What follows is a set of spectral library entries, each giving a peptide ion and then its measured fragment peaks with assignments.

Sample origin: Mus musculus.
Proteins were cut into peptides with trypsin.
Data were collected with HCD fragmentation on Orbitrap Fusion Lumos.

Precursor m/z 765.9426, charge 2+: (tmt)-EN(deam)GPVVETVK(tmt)
<pre>
m_z=120.081, height=2
m_z=136.076, height=2
m_z=152.057, height=2
m_z=159.076, height=2
m_z=175.119, height=6
m_z=176.160, height=2
m_z=178.202, height=64
m_z=178.208, height=3
m_z=185.092, height=2
m_z=187.108, height=3
m_z=197.129, height=3, id=internal PV
m_z=199.251, height=2
m_z=213.087, height=2
m_z=230.170, height=30, id=whole tag
m_z=257.360, height=2
m_z=272.124, height=8
m_z=324.118, height=3
m_z=325.187, height=3
m_z=331.218, height=9, id=a1
m_z=332.599, height=3
m_z=337.465, height=3
m_z=356.575, height=2
m_z=359.213, height=15, id=b1
m_z=362.742, height=2
m_z=367.265, height=3
m_z=376.276, height=26, id=y1
m_z=377.223, height=14
m_z=402.254, height=10
m_z=405.545, height=3
m_z=447.313, height=3
m_z=448.231, height=6
m_z=467.512, height=3
m_z=474.214, height=5
m_z=474.240, height=100, id=b2
m_z=475.344, height=8, id=y2
m_z=531.260, height=5, id=b3
m_z=576.392, height=15, id=y3
m_z=674.326, height=3
m_z=687.423, height=3, id=y4-H2O
m_z=705.433, height=8, id=y4
m_z=727.384, height=4, id=b5
m_z=756.886, height=5
m_z=756.937, height=4, id=parent-H2O^2
m_z=804.503, height=14, id=y5
m_z=826.446, height=3, id=b6
m_z=828.481, height=5
m_z=872.425, height=9
m_z=873.429, height=16
m_z=902.526, height=3
m_z=955.495, height=5, id=b7
m_z=977.492, height=5
m_z=987.898, height=3
m_z=1000.624, height=5, id=y7
m_z=1039.635, height=5, id=y8-H2O
m_z=1056.542, height=3, id=b8
m_z=1057.645, height=65, id=y8
m_z=1073.508, height=5
m_z=1159.538, height=4
m_z=1160.540, height=14
m_z=1172.674, height=10, id=y9
m_z=1301.720, height=4
m_z=1372.752, height=4
m_z=1373.757, height=6
m_z=1375.765, height=7
</pre>
Estimated confidence: confident

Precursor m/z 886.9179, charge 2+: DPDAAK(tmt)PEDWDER
<pre>
m_z=175.119, height=26, id=y1
m_z=178.203, height=12
m_z=213.087, height=7, id=b2
m_z=226.119, height=4
m_z=230.170, height=59, id=whole tag
m_z=251.150, height=6
m_z=287.135, height=6, id=y2-NH3
m_z=304.162, height=100, id=y2
m_z=313.244, height=5
m_z=328.114, height=9, id=b3
m_z=342.130, height=6, id=internal PED
m_z=376.276, height=6
m_z=377.239, height=5
m_z=399.151, height=5, id=b4
m_z=412.231, height=5
m_z=459.313, height=5
m_z=500.340, height=12, id=internal AAK(tmt)
m_z=605.268, height=52, id=y4
m_z=607.329, height=5
m_z=643.236, height=7, id=internal PEDWD
m_z=684.424, height=8
m_z=687.846, height=5, id=y9^2
m_z=699.388, height=6, id=internal K(tmt)PED
m_z=712.419, height=24, id=internal PDAAK(tmt)
m_z=720.295, height=11, id=y5
m_z=723.365, height=53, id=y10^2
m_z=736.372, height=7
m_z=740.340, height=6
m_z=772.365, height=5, id=y11-NH3^2
m_z=780.879, height=6, id=y11^2
m_z=799.451, height=8, id=a6
m_z=827.446, height=24, id=b6
m_z=829.405, height=70, id=y12^2
m_z=841.462, height=13
m_z=854.943, height=68
m_z=865.414, height=6
m_z=900.399, height=8
m_z=929.363, height=6, id=y7-NH3
m_z=946.390, height=44, id=y7
m_z=994.457, height=9
m_z=1000.493, height=6
m_z=1053.541, height=17, id=b8
m_z=1070.505, height=8
m_z=1122.516, height=11
m_z=1142.565, height=14
m_z=1168.568, height=9, id=b9
m_z=1250.572, height=6
m_z=1288.597, height=9
m_z=1290.606, height=6
m_z=1291.601, height=9
m_z=1303.647, height=5, id=y8
m_z=1332.644, height=5
m_z=1354.646, height=16, id=b10
m_z=1374.685, height=5, id=y9
m_z=1469.673, height=7, id=b11
m_z=1485.661, height=5
m_z=1499.675, height=9
m_z=1500.675, height=13
m_z=1502.684, height=9
m_z=1503.682, height=14
m_z=1551.751, height=10
m_z=1553.761, height=6
m_z=1554.759, height=10
m_z=1618.711, height=5
</pre>
Estimated confidence: confident

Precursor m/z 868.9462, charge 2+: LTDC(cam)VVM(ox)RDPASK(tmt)
<pre>
m_z=178.203, height=9
m_z=230.170, height=7, id=whole tag
m_z=276.065, height=1
m_z=312.155, height=1, id=b3-H2O
m_z=330.166, height=1, id=b3
m_z=376.275, height=4, id=y1
m_z=377.112, height=1
m_z=399.187, height=2
m_z=451.767, height=1, id=y6^2
m_z=463.307, height=4, id=y2
m_z=464.756, height=2
m_z=490.197, height=2, id=b4
m_z=493.285, height=1
m_z=498.256, height=1
m_z=514.291, height=1
m_z=534.344, height=1, id=y3
m_z=542.820, height=1
m_z=561.269, height=1, id=a5
m_z=589.265, height=2, id=b5
m_z=613.386, height=1, id=y4-H2O
m_z=629.381, height=2
m_z=631.397, height=33, id=y4
m_z=672.369, height=20, id=y10-CH4SO^2
m_z=704.368, height=3, id=y10^2
m_z=713.341, height=3
m_z=728.411, height=1, id=y5-H2O
m_z=729.881, height=2
m_z=746.424, height=6, id=y5
m_z=780.406, height=2
m_z=801.910, height=1
m_z=814.934, height=3
m_z=815.926, height=2
m_z=827.943, height=4
m_z=828.434, height=2
m_z=836.948, height=100, id=parent-CH4SO^2
m_z=857.454, height=1
m_z=859.943, height=1, id=parent-H2O^2
m_z=861.435, height=4
m_z=873.461, height=2
m_z=885.499, height=2, id=y6-NH3
m_z=927.470, height=2, id=b8-CH4SO
m_z=945.482, height=3
m_z=968.536, height=5
m_z=970.513, height=5
m_z=985.560, height=3, id=y7-CH4SO
m_z=1042.498, height=20, id=b9-CH4SO
m_z=1067.604, height=4
m_z=1084.631, height=2, id=y8-CH4SO
m_z=1106.493, height=1, id=b9
m_z=1185.604, height=2
m_z=1188.615, height=2
m_z=1189.609, height=3
m_z=1297.619, height=2, id=b12-CH4SO
m_z=1315.630, height=5
m_z=1443.725, height=3
m_z=1458.751, height=1, id=y11-CH4SO
m_z=1497.733, height=1
m_z=1498.745, height=1
m_z=1500.748, height=3
m_z=1514.763, height=9
m_z=1517.773, height=12
m_z=1518.770, height=18
m_z=1559.799, height=2, id=y12-CH4SO
m_z=1582.762, height=1
</pre>
Estimated confidence: confident